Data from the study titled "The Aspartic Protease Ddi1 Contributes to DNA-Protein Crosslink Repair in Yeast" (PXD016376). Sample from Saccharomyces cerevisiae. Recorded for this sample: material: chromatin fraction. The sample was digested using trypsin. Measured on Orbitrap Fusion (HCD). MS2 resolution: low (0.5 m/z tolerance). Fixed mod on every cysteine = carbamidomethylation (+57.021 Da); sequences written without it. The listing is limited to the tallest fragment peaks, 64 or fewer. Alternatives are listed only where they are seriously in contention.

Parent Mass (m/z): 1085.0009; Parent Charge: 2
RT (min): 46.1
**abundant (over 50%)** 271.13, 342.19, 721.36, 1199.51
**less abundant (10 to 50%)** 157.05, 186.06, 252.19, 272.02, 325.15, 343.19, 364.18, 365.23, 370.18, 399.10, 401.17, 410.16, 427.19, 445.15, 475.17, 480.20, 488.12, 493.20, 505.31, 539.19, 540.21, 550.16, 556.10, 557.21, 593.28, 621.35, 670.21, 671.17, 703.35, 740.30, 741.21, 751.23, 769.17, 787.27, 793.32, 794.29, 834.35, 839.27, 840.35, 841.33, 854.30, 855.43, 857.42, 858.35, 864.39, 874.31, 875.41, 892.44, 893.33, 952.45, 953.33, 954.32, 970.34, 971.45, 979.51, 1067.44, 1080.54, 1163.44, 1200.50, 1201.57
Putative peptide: VGNVGEDDAIPEVSHAGDVSTT
Confidence: 0.99
Modifications: none; Molecular formula: C89H141N25O38; Precursor mass error: +0.1 ppm; Bonds covered: 11 of 21; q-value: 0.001; Source protein: Elongation factor 3A (YEF3, P16521); Location: 320-341; Species: Saccharomyces cerevisiae; Specificity: one end was not made by the enzyme; Residues whose order the peaks leave open: V1-G2, D8-A9, E12-V13, H15-T22
Annotation:
b_2	157.05
b_3	271.13
a_4	342.19
b_4	370.18
a_5	399.10
b_5-NH3	410.16
b_5	427.19
b_6-NH3	539.19
b_6	556.10
b_7	671.17
b_8-NH3	769.17
y_8	787.27
b_9-H2O	839.27
b_9-NH3	840.35
b_9-NH3 13C	841.33
b_9	857.42
b_9 13C	858.35
y_9	874.31
y_9 13C	875.41
b_10-H2O	952.45
b_10-NH3	953.33
b_10-NH3 13C	954.32
b_10	970.34
b_10 13C	971.45
b_11	1067.44
y_12	1199.51
y_12 13C	1200.50